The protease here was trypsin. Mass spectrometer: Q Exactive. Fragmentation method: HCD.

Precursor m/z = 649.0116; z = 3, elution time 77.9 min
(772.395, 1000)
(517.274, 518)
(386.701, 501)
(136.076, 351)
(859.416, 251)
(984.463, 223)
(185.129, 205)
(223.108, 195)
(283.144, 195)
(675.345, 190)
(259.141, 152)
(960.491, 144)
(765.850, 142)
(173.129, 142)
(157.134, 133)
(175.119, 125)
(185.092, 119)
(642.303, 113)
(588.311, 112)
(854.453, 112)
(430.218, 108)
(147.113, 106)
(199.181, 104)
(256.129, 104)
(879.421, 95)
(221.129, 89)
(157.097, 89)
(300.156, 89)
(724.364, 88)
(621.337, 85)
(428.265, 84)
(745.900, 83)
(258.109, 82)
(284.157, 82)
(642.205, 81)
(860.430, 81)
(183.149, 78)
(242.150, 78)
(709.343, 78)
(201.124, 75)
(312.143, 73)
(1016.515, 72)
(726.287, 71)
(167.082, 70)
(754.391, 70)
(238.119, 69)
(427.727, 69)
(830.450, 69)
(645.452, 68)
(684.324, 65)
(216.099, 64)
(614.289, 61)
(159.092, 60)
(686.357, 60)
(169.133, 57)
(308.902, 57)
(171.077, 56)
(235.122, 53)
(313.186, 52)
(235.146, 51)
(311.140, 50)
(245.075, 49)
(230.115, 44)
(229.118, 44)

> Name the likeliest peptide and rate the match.
LAIQEMVSLTSPSAPASSR, probability 0.99

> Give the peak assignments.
{"int SP-CO": 157.097, "a_2": 157.134, "int SP-H2O": 167.082, "int SL-CO": 173.129, "y_1": 175.119, "int SP": 185.092, "b_2": 185.129, "int SL": 201.124, "int QE-CO": 230.115, "int PSA-H2O": 238.119, "int IQ": 242.150, "int PSA": 256.129, "int QE": 258.109, "y_5 2+": 259.141, "int AIQ": 313.186, "y_8 2+": 386.701, "y_9 2+": 430.218, "y_5": 517.274, "y_6": 588.311, "y_7": 675.345, "b_6": 686.357, "y_8-H2O": 754.391, "y_8": 772.395, "b_8-H2O": 854.453}